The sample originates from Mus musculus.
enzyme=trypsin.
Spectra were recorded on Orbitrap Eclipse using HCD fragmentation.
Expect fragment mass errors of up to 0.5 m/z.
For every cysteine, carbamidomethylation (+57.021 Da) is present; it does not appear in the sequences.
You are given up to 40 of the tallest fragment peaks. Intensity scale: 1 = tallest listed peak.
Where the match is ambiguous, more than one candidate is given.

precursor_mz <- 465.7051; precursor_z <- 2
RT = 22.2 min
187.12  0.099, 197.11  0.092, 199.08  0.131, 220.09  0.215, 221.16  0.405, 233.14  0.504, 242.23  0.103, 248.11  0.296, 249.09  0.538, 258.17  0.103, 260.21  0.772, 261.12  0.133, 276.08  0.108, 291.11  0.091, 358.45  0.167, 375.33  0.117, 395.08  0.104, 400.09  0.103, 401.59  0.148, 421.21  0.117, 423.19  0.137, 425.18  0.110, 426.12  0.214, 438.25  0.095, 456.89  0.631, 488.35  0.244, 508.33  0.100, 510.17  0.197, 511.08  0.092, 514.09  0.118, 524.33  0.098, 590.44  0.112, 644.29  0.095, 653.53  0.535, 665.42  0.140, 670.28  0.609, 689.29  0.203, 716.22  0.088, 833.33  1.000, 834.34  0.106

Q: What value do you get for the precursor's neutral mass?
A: 929.396 Da = 2 × (m/z − 1.00728).

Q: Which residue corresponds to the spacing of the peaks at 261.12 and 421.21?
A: Gap of 160.09 observed, consistent with residue mass 160.03 for cysteine (C) with carbamidomethylation.

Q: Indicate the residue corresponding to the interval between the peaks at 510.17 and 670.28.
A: The match is cysteine (C) with carbamidomethylation: gap 160.11, residue mass 160.03.

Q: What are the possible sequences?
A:
  PYCSFEK 99%

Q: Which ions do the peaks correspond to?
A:
233.14: a(2)
258.17: y(2)-H2O
261.12: b(2)
276.08: y(2)
421.21: b(3)
423.19: y(3)
456.89: parent-H2O(2+)
510.17: y(4)
670.28: y(5)
833.33: y(6)
834.34: y(6) 13C

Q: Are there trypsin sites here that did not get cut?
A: None present.

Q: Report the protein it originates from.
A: E3 ubiquitin-protein ligase UBR4 (Ubr4, A2AN08), residues 4637 to 4643.

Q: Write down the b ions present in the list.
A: b2 and b3.